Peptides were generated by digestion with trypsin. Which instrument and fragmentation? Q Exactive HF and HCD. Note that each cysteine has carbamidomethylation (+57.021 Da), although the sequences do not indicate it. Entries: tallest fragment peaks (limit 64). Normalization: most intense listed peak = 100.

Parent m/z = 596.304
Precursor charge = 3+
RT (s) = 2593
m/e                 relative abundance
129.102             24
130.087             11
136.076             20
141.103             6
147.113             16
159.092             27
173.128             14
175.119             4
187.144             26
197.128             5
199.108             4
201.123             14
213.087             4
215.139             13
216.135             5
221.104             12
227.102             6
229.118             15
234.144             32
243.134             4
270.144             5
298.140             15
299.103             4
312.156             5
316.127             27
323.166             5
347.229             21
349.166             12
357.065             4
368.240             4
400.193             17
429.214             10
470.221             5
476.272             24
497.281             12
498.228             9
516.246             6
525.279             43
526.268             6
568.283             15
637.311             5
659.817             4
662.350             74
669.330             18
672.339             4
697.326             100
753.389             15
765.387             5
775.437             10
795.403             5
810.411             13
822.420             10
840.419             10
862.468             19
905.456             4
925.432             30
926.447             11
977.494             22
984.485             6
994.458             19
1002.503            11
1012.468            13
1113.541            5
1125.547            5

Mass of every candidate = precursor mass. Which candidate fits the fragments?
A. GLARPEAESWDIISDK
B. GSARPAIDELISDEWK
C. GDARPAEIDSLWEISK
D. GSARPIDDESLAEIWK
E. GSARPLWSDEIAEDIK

Result: C, GDARPAEIDSLWEISK.

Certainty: confident
Fragment ions: y1-H2O at 129.102; y1-NH3 at 130.087; y1 at 147.113; imm. W at 159.092; internal-SL-CO at 173.128; internal-SL at 201.123; internal-EI-CO at 215.139; y2-H2O at 216.135; internal-ID at 229.118; y2 at 234.144; internal-EI at 243.134; internal-PAE at 298.140; internal-WE at 316.127; y5-NH3++ at 323.166; y3 at 347.229; b7++ at 349.166; b4 at 400.193; internal-LWE at 429.214; y4 at 476.272; b10-NH3++ at 498.228; internal-SLWE at 516.246; b6 at 568.283; y5 at 662.350; a7 at 669.330; b7 at 697.326; y6 at 775.437; b8 at 810.411; y7 at 862.468; b9 at 925.432; y8 at 977.494; b10-H2O at 994.458; b10 at 1012.468; b11 at 1125.547